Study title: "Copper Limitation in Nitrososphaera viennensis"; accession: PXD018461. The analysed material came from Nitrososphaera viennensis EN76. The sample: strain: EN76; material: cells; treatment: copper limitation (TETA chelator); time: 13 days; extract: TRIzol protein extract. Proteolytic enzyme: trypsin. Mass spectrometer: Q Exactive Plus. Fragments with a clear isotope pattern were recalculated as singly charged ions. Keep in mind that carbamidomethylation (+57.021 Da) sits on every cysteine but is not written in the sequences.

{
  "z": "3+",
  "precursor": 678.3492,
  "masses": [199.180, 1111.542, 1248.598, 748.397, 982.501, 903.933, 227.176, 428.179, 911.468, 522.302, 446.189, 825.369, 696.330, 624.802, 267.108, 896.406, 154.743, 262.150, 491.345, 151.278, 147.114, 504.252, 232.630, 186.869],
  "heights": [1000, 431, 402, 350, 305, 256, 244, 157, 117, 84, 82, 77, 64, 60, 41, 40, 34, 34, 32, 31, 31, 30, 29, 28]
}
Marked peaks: 262.150 = y2 +SR, 522.302 = y4 +FL, 748.397 = y6 +PE, 911.468 = y7 +Y, 982.501 = y8 +A, 1111.542 = y9 +E, 1248.598 = y10 +H, 624.802 = y10^2, 903.933 = y16^2, 227.176 = b2 +II, 199.180 = a2, 267.108 = int HE
ID: IISDATAIHEAYPEFLSR (90%)
Theoretical neutral mass: 2032.0266 Da | Precursor mass error: -0.4 ppm | Bonds covered: 8 of 17 | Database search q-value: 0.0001 | Organism: Nitrososphaera viennensis | Observed mass: 2032.026 Da | Residues the ladder does not order: S3-I8, P13-E14, F15-L16, S17-R18